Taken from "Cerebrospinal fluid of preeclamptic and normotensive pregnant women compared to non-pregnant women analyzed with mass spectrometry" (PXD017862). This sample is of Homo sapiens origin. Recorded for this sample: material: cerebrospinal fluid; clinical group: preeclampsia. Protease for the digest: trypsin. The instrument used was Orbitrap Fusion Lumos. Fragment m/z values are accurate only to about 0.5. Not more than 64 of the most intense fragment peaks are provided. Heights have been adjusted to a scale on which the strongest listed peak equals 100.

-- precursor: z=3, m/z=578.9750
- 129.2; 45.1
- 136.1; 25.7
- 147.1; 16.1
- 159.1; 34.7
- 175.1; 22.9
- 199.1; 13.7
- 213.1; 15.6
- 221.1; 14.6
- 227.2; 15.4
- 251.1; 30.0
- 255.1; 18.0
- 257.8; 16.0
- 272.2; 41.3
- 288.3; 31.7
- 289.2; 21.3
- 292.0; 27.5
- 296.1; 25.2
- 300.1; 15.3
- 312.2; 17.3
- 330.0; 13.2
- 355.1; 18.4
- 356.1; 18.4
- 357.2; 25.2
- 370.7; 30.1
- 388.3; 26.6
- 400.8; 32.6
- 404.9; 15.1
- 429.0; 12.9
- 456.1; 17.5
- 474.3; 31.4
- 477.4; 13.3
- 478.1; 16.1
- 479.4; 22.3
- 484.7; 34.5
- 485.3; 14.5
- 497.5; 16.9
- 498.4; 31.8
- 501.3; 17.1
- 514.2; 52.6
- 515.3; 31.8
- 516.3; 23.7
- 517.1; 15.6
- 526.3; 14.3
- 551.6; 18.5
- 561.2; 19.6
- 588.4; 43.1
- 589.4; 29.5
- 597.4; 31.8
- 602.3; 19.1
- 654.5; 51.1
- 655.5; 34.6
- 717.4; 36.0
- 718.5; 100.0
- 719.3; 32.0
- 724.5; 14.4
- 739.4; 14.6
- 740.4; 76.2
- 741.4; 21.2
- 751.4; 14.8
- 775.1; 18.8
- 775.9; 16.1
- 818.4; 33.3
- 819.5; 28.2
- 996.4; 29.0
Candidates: {"WLKNGYAYHKGELR": 0.99}
Monoisotopic mass: 1733.9002 Da; Mass error: +1.7 ppm; Backbone bonds with an ion: 9 of 13; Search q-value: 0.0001; Order not shown by the fragments: G5-Y8, G11-E12
Explained peaks: {"718.5": "y12^2", "654.5": "y11^2", "272.2": "a2", "159.1": "Imm-W", "597.4": "y10^2", "288.3": "y2", "474.3": "y4", "996.4": "b8", "136.1": "Imm-Y", "175.1": "y1", "602.3": "y5", "775.1": "y13^2", "300.1": "b2", "739.4": "y6", "724.5": "b12^2"}